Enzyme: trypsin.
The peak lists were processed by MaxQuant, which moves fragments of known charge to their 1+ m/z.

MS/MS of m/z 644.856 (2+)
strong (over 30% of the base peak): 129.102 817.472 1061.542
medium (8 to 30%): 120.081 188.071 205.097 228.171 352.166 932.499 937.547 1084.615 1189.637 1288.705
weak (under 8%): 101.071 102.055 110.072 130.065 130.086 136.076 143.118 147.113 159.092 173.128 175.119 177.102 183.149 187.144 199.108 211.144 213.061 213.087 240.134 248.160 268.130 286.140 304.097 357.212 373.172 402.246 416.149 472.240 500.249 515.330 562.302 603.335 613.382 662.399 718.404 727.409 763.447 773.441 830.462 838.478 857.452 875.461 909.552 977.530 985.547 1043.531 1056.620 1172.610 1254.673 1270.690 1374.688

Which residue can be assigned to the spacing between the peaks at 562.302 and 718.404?
The spacing of 156.102 matches arginine (R), whose residue mass is 156.101.

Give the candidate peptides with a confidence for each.
VKEDVRPIFW (very strong, 99%)

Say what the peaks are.
Imm-E	102.055
Imm-F	120.081
Imm-W	159.092
y1	205.097
b2-NH3	211.144
b2	228.171
y2	352.166
b3	357.212
internal KED	373.172
b4	472.240
internal EDVR	500.249
y4	562.302
y5	718.404
b6	727.409
y6	817.472
a8	909.552
y7	932.499
b8	937.547
y8-H2O	1043.531
a9	1056.620
y8	1061.542
b9	1084.615
y9-NH3	1172.610
y9	1189.637
precursor	1288.705

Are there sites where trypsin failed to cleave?
1 altogether: after K2.

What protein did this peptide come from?
Methylenetetrahydrofolate reductase (J7EQ04, Nicotiana sylvestris), residues 324 to 333; it is shared, with other genes numbering 5.